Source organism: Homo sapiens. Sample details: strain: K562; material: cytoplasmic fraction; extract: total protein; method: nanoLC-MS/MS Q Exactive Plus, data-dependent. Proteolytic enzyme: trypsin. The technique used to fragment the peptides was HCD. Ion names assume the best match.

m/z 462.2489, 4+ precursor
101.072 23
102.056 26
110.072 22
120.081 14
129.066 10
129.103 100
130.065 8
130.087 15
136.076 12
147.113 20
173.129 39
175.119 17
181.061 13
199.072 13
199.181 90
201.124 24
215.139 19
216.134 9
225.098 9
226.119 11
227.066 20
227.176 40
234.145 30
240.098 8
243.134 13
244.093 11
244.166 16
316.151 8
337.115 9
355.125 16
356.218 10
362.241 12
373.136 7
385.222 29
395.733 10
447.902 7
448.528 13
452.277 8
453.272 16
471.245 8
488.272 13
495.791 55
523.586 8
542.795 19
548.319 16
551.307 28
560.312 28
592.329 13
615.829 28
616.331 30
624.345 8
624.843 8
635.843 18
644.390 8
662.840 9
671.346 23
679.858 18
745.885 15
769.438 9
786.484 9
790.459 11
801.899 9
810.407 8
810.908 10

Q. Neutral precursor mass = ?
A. From (m/z − 1.00728) × 4 we get 1844.966 Da.

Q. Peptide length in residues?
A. 15 amino acid residues.

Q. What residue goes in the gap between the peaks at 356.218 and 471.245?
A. Here the gap is 115.027, a match for aspartate (D) with its residue mass of 115.027.

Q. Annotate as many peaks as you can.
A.
147.113	y1 +K
234.145	y2 +S
362.241	y3 +K
548.319	y4 +W
790.459	y6 +NK
395.733	y6++
452.277	y7++ +L
495.791	y8++ +S
560.312	y9++ +E
624.345	y10++ +Q
745.885	y12++ +DQ
810.407	y13++ +E
227.176	b2 +II
356.218	b3 +E
471.245	b4 +D
129.103	y1-H2O
130.087	y1-NH3
216.134	y2-H2O
551.307	y9-H2O++
615.829	y10-NH3++
679.858	y11-NH3++
801.899	y13-NH3++
199.181	a2
173.129	internal SL-CO
201.124	internal SL
215.139	internal IE-CO
243.134	internal IE
244.093	internal DQ
355.125	internal EDQ-H2O
373.136	internal EDQ
101.072	Imm-Q
102.056	Imm-E
616.331	y10-NH3++ 13C
624.843	y10++ 13C
810.908	y13++ 13C

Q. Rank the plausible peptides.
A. IIEDQQESLNKWKSK (prob. 99%)

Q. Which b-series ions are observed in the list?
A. b2, b3 and b4.

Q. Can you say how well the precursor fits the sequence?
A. The calculated value is m/z 462.2481, and the resulting error is +1.8 ppm.